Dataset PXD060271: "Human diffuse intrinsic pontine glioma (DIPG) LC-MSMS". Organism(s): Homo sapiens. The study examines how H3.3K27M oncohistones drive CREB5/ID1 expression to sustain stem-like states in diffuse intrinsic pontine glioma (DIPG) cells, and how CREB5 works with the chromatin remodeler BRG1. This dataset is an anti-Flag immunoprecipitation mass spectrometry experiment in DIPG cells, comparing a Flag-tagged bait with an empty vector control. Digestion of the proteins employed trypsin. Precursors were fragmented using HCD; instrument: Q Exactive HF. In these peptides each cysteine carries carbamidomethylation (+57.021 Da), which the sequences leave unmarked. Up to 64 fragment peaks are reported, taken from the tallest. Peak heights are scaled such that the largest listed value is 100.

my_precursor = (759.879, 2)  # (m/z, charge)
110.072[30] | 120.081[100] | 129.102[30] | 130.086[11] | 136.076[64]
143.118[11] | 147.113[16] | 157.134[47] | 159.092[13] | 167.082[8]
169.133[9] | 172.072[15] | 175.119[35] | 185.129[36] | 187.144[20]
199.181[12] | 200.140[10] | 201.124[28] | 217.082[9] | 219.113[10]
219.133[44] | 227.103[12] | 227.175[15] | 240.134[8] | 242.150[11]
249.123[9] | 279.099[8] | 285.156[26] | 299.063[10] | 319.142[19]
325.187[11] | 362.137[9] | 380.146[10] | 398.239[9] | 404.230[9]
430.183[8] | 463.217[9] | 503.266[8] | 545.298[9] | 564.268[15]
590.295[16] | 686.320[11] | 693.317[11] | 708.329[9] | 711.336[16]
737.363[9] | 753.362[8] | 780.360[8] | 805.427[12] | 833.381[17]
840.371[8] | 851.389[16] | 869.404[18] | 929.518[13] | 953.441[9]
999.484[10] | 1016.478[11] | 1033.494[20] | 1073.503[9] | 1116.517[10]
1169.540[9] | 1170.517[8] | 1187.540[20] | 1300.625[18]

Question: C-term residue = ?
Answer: S = serine.

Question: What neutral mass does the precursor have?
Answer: Result 1517.743 Da; calc: (m/z − 1.00728) × 2.

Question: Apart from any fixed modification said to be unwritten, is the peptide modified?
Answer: No, nothing to report.

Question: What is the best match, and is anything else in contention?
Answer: ALYDTFSAFGNILS, 99%

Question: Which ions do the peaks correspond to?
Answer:
mz,ion
219.133,y2
185.129,b2
463.217,b4
564.268,b5
711.336,b6
869.404,b8
1016.478,b9
1073.503,b10
1187.540,b11
1300.625,b12
201.124,y2-18
780.360,b7-18
851.389,b8-18
1169.540,b11-18
1170.517,b11-17
157.134,a2
172.072,GN internal
199.181,IL-28 internal
217.082,DT internal
219.113,AF internal
227.175,IL internal
249.123,TF internal
279.099,YD internal
285.156,GNI internal
319.142,FGN internal
362.137,YDT-18 internal
380.146,YDT internal
398.239,GNIL internal
120.081,immonium F
136.076,immonium Y

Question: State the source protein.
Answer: Polyadenylate-binding protein 1 (PABPC1, P11940), residues 114 to 127 (not unique: other genes encoding it, 1).

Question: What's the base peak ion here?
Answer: That peak, m/z 120.081, is immonium F: the immonium ion of phenylalanine.

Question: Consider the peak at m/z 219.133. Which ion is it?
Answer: The ion y2 gives the peak at m/z 219.133; it corresponds to the last 2 residues (LS), charge 1+.

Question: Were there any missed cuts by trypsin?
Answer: Zero missed sites.